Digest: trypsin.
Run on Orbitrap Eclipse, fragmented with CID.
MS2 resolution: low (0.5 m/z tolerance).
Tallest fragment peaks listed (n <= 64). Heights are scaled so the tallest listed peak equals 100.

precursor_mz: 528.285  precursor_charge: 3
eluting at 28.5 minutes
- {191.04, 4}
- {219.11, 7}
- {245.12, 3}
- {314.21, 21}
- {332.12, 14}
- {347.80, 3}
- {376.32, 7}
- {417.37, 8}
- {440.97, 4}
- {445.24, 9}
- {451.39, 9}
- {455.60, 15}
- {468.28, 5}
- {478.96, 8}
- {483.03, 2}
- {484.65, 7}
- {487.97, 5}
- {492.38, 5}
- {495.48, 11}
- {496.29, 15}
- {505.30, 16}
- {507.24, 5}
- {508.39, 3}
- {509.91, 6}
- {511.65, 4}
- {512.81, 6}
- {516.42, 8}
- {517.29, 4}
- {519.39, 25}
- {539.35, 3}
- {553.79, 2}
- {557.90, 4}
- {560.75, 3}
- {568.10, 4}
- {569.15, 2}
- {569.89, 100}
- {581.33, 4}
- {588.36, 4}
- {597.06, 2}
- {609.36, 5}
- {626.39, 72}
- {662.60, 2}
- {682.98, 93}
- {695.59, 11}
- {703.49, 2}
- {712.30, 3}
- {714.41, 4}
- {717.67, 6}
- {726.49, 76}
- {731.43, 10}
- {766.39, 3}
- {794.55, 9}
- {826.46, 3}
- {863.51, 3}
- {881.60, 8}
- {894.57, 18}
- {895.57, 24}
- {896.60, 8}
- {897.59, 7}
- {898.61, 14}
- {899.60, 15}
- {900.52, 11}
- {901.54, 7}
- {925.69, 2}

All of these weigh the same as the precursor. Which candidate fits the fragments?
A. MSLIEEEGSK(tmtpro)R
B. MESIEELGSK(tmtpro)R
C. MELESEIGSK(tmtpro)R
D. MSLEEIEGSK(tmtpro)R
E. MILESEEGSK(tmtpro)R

Option: A; peptide: MSLIEEEGSK(tmtpro)R. The matched b and y ions number 12 for A, 3 for B, 3 for C, 9 for D and 7 for E.

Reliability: 99%
Peak identities: 191.04 a2, 219.11 b2, 314.21 b3-H2O, 332.12 b3, 440.97 y5++, 445.24 b4 or b8++, 455.60 y9+++, 496.29 y6-H2O++, 505.30 y6++, 569.89 y7++, 626.39 y8++, 682.98 y9++, 703.49 b6, 726.49 y10++